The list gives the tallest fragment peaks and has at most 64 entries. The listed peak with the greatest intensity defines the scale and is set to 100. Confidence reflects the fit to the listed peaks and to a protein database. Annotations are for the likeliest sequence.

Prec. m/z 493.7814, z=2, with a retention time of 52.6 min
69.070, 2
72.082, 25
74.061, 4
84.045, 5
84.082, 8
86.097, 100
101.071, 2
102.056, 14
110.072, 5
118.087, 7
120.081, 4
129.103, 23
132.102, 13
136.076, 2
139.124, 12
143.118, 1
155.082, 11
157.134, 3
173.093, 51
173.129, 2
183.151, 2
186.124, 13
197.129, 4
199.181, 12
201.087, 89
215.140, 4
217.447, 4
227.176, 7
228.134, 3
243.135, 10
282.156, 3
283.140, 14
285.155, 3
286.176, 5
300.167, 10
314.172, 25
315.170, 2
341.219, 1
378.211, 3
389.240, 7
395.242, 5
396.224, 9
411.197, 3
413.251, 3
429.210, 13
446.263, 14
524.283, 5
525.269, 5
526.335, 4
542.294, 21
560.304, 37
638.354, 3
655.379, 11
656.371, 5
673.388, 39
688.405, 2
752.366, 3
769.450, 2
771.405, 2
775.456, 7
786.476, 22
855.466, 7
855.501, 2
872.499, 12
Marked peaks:
| m/z | ion |
|---|---|
| 84.045 | immonium E-H2O |
| 84.082 | immonium K-NH3 |
| 86.097 | immonium L/I |
| 102.056 | immonium E |
| 132.102 | y1 |
| 173.093 | a2 |
| 186.124 | GK internal |
| 199.181 | IL-CO internal |
| 201.087 | b2 |
| 227.176 | IL internal |
| 228.134 | LN internal |
| 243.135 | y2-H2O |
| 285.155 | LNG internal |
| 286.176 | a3 |
| 300.167 | NGK internal |
| 314.172 | b3 |
| 315.170 | GKE internal |
| 341.219 | ILN internal |
| 389.240 | y3 |
| 413.251 | LNGK internal |
| 429.210 | NGKE internal |
| 446.263 | y4 |
| 542.294 | y5-H2O |
| 560.304 | y5 |
| 655.379 | y6-H2O |
| 673.388 | y6 |
| 769.450 | y7-NH3 |
| 786.476 | y7 |
| 855.466 | b8 |
Peptide call: AEILNGKEI
Confidence in the match: confident
Could also be: n/a
Modified residues: none
Elemental formula: C43H75N11O15
Monoisotopic mass: 985.5444 Da
Precursor error: +3.9 ppm
Share of listed intensity explained: 73%
Cleavages seen: 6 of 8
From protein: C-1-tetrahydrofolate synthase, cytoplasmic (MTHFD1, P11586)
Position in protein: 4-12
Protein's organism: Homo sapiens
Order not fixed by the main ion series: A1-E2, K7-E8

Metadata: Sample from Homo sapiens. Sample conditions: extract: MHC class I immunoprecipitated peptides. The spectra come from peptides that were not subjected to protease digestion. The data come from orbitrap.